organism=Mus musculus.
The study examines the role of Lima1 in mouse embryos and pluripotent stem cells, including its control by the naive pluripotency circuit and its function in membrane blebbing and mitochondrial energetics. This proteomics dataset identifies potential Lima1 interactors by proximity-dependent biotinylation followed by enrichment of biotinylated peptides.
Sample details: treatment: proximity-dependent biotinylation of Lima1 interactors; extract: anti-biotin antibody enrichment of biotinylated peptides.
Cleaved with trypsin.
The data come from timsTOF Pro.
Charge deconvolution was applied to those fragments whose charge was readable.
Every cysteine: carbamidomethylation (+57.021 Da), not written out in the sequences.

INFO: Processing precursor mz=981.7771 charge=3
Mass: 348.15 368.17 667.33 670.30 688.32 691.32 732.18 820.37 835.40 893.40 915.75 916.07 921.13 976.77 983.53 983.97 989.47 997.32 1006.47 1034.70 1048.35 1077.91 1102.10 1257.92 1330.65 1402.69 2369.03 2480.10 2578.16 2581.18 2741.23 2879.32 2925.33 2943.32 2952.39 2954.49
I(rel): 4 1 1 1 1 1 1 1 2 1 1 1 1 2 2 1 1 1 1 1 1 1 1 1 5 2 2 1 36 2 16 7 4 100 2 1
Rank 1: TTYPIDETM(ox)IHNGPPHSSNFGYSYAK
How sure: about even, 60%
What each peak is:
2943.32	precursor
2578.16	y23
2741.23	y24
348.15	b3-H2O
835.40	y7
820.37	b7
670.30	y12-H2O^2+